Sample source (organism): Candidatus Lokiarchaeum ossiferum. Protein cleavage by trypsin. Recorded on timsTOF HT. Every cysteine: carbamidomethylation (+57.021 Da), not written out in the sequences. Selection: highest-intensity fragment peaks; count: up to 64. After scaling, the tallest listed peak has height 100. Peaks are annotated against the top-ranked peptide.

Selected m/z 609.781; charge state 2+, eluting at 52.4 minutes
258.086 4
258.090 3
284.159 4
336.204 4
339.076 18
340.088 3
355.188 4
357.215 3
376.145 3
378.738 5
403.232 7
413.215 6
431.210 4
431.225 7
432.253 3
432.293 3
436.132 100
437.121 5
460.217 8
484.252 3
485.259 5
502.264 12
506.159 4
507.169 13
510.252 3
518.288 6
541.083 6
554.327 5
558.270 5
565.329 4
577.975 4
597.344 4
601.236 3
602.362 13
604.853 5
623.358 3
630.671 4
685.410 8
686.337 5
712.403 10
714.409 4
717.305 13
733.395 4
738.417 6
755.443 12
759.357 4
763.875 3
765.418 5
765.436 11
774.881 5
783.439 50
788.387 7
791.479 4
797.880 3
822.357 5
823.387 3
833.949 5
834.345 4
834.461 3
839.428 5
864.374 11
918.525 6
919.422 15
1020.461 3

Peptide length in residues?
Peptide length = 11 residues.

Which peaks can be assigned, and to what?
339.076 (y2); 436.132 (y3); 507.169 (y4); 717.305 (y6); 864.374 (y7); 502.264 (b5); 712.403 (b7); 783.439 (b8); 484.252 (b5-H2O); 765.436 (b8-H2O); 755.443 (a8); 258.090 (int. PC); 284.159 (int. PSV)

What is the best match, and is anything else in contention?
APSVFPLAPCC
Chance of being right: 98%
Could also be: -

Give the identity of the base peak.
Ion: y3. m/z: 436.132. Corresponds to the last 3 residues (PCC), charge 1+.

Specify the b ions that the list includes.
b5, b7 and b8.